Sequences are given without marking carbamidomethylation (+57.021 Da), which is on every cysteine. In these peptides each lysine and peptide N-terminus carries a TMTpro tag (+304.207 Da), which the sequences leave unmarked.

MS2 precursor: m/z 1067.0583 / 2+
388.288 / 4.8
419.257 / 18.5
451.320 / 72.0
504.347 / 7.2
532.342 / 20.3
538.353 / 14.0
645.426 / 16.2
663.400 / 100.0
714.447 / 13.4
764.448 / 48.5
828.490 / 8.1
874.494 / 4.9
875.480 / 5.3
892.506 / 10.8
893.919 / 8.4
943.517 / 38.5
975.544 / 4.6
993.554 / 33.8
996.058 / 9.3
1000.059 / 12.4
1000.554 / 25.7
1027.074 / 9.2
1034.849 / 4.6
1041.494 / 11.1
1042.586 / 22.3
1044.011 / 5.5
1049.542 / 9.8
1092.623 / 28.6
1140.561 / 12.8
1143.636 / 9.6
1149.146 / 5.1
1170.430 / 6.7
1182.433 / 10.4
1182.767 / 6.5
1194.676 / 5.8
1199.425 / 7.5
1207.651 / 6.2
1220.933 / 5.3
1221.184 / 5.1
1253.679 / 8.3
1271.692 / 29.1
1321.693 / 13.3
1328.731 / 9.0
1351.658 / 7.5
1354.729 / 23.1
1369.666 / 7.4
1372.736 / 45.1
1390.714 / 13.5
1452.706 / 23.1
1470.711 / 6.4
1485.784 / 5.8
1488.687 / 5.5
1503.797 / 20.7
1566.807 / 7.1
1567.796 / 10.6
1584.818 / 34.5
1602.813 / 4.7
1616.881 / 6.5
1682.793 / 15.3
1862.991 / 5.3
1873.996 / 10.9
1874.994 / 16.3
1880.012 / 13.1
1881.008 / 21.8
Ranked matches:
1) NILS[Phospho]NDVTQTPDK: confident
Theoretical neutral mass: 2132.1012 Da
Explained intensity: 71%
Protein's organism: Plasmodium falciparum
Observed mass: 2132.102 Da
Residues the ladder does not order: P11-D12
Fragment matches:
* 663.400 = y3
* 451.320 = y1
* 764.448 = y4
* 1372.736 = b10-98
* 943.517 = b6-98
* 1584.818 = b12-98
* 993.554 = y6
* 1271.692 = b9-98
* 1092.623 = y7
* 1452.706 = b10-18
* 1042.586 = b7-98
* 1503.797 = y11-98
* 532.342 = b2
* 419.257 = b1
* 645.426 = b3
* 1682.793 = b12
* 1390.714 = y10-98
* 714.447 = b4-98
* 1321.693 = y9
* 1140.561 = b7
* 1041.494 = b6
* 892.506 = y5
* 1143.636 = b8-98
* 828.490 = b5-98
* 1351.658 = b9-18
* 1369.666 = b9
* 504.347 = a2
* 1616.881 = y12-98
* 1470.711 = b10
* 1207.651 = y8
* 1488.687 = y10
* 875.480 = y5-17
* 874.494 = y5-18
* 975.544 = y6-18

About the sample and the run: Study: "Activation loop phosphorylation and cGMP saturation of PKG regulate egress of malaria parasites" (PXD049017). Source species: Plasmodium falciparum 3D7. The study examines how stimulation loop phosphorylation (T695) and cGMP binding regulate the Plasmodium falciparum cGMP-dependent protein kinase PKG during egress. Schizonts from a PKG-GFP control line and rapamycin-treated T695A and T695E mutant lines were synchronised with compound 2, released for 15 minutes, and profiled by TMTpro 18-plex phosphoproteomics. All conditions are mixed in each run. Experimental condition: strain: 3D7; material: schizonts; treatment: compound 2 for 2 h then washout for 15 min; extract: phosphopeptides (SMOAC TiO2 and Fe-NTA), high pH reversed-phase fraction; tmt mix: PKG-GFP control, pkg T695A and pkg T695E lines (rapamycin treated), 3 biological x 2 technical replicates; fraction: 4. Proteins were cut into peptides with trypsin. The instrument was Orbitrap Eclipse, and the fragmentation method was CID.